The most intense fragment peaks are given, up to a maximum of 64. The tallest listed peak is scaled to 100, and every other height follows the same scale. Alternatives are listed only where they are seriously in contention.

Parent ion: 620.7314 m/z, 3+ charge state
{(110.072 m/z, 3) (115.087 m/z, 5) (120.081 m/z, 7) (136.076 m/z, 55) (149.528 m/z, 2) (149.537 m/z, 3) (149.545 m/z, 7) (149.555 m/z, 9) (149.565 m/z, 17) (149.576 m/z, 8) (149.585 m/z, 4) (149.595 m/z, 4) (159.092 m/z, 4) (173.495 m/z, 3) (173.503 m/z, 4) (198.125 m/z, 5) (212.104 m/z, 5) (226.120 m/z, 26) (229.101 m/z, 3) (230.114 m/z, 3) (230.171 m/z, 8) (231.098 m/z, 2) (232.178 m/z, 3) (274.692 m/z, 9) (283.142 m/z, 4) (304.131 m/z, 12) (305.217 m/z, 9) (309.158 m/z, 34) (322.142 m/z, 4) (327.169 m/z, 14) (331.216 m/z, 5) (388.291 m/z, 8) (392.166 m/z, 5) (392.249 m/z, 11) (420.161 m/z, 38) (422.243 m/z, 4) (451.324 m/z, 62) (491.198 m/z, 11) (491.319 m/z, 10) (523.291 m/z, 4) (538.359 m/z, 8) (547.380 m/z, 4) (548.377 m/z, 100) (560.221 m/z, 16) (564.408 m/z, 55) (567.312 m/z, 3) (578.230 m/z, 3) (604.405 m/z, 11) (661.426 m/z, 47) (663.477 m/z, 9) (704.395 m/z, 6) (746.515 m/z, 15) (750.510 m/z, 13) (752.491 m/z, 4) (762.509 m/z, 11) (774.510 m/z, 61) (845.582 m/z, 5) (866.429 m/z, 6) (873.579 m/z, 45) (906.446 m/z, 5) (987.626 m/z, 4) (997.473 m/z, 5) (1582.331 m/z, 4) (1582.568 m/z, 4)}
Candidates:
* (tmtpro)-SVLGLVPQTLPK(tmtpro) (almost certain)
Calculated mass: 1859.1741 Da; From protein: Zinc finger protein 687 (Znf687, Q9D2D7); Protein positions: 440-451; Species: Mus musculus; Neutral mass: 1859.172 Da; Residues whose order the peaks leave open: P7-Q8, T9-L10
Fragment assignments: 198.125: PQ-CO internal, 212.104: QT-H2O internal, 226.120: PQ internal, 230.114: QT internal, 274.692: y2++, 305.217: intact tag, 309.158: PQT-H2O internal, 327.169: PQT internal, 392.249: b1, 451.324: y1, 491.319: b2, 548.377: y2, 604.405: b3, 661.426: b4, 746.515: a5, 762.509: y4, 774.510: b5, 845.582: a6, 873.579: b6, 987.626: y6

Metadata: organism=Mus musculus. Proteolytic enzyme: trypsin. Recorded with HCD fragmentation (instrument: Orbitrap Fusion).